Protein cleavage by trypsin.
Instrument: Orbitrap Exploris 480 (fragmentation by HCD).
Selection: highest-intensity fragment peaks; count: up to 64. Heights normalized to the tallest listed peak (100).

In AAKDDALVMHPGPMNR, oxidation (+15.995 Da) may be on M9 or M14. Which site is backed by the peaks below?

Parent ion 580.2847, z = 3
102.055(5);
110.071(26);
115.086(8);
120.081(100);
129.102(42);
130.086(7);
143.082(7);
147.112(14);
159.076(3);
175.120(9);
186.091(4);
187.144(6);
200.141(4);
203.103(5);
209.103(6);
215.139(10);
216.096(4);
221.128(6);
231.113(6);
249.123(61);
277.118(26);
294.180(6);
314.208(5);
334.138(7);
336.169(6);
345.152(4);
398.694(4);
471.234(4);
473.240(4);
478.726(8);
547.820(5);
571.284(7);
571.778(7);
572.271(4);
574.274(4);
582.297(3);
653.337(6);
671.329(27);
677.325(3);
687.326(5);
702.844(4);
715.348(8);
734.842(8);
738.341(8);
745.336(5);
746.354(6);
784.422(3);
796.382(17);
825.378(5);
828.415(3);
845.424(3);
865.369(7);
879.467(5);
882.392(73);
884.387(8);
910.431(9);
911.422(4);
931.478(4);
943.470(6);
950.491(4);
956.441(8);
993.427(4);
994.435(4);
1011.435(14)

On the basis of y6^2 at 336.169 and y6 at 671.329, the site that fits is M9, not M14. The answer is M9, corresponding to AAKDDALVM(+15.99)HPGPMNR.

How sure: 0.99
Peak identities: y6 (671.329), imm. H (110.071), y1 (175.120), a2 (115.086), y13^2 (734.842), b2 (143.082), y6^2 (336.169), y5 (574.274), b6 (572.271), y13-CH4SO^2 (702.844), b8 (784.422), y12^2 (677.325)
Probably co-isolated: FEGSSNNEFK (2+, m/z 579.76): y1 (147.112), b2 (277.118), y2 (294.180), b3 (334.138), y6 (738.341), y7 (825.378), y8 (882.392), y9 (1011.435)